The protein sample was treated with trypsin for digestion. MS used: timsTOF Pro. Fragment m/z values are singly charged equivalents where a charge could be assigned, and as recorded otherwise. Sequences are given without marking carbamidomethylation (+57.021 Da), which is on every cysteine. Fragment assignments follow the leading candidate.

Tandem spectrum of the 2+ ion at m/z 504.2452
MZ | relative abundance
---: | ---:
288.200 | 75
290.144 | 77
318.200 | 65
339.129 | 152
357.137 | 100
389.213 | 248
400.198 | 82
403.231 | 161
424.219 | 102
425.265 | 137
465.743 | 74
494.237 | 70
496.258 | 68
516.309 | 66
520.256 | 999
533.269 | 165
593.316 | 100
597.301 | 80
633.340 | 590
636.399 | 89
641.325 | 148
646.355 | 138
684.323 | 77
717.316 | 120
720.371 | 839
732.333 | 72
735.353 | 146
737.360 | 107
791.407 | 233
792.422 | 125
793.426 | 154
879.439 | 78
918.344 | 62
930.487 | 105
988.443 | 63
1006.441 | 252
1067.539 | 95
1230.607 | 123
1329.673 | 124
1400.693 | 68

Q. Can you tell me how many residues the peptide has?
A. 9 residues.

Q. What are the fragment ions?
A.
520.256 → y4
720.371 → y6
633.340 → y5
389.213 → y3
791.407 → y7
357.137 → b4-H2O
290.144 → y2

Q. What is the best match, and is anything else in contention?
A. ESASLMVDR [very high]

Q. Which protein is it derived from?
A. Complement C2 (C2, P06681), residues 275 to 283.

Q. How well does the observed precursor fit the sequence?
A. Compared with the calculated m/z (504.2449), the error amounts to +0.5 ppm.